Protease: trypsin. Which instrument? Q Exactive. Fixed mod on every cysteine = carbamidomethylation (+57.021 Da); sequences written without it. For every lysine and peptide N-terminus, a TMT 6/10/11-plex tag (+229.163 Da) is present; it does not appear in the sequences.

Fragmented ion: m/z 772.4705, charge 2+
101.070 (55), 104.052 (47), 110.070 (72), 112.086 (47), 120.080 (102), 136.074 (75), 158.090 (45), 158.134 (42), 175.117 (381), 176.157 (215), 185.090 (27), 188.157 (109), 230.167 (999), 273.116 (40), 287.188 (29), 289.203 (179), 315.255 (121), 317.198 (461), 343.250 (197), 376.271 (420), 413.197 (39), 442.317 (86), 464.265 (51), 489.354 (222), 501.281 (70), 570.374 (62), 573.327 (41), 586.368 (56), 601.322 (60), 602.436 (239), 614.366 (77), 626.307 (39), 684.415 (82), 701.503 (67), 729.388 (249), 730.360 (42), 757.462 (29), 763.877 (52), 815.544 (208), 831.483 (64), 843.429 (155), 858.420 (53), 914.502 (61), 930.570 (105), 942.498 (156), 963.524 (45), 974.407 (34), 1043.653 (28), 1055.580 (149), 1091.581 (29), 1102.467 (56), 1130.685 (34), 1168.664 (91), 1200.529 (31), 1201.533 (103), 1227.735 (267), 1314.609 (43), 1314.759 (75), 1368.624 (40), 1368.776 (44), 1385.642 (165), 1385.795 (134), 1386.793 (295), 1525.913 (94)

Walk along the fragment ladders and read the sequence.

The precursor m/z of 772.4705 at charge 2+ translates to a neutral mass of 1542.926 Da.

y-ion ladder, read starting at the C-terminus, from H2O plus a proton (19.018):
y1 376.271: +357.253 = K(+229.16)
y2 489.354: +113.083 = L/I
y3 602.436: +113.082 = L/I
y4 701.503: +99.067 = V
y5 815.544: +114.041 = N
y6 930.570: +115.026 = D
y7 1043.653: +113.083 = L/I
y8 1130.685: +87.032 = S
y9 1227.735: +97.050 = P
Interval from the last y ion to the full peptide (MH+): 316.20 = S with the terminal +229.16

b series, N-terminal end first, starting from the mass of a proton (1.007):
b1 317.198: +316.191 = S with the terminal +229.16
b3 501.281: +184.083 = perhaps P + S (order unknown)
b4 614.366: +113.085 = L/I
b5 729.388: +115.022 = D
b6 843.429: +114.041 = N
b7 942.498: +99.069 = V
b8 1055.580: +113.082 = L/I
b9 1168.664: +113.084 = L/I
Delta mass, final b ion to full peptide (MH+ minus water): 357.26 = K(+229.16)

Record: peptide SPSIDNVLLK, matched; mass 1542.939 Da, calculated. The mass differences alone cannot distinguish L from I.

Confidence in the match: 0.99
Peak identities: 230.167: intact tag; 317.198: b_1; 376.271: y_1; 1227.735: y_9; 729.388: b_5; 602.436: y_3; 489.354: y_2; 815.544: y_5; 289.203: a_1; 942.498: b_7; 843.429: b_6; 1055.580: b_8; 930.570: y_6; 1168.664: b_9; 614.366: b_4; 501.281: b_3; 701.503: y_4; 914.502: a_7; 586.368: a_4; 626.307: int PSIDNV; 413.197: int PSID; 1130.685: y_8; 1043.653: y_7; 185.090: int PS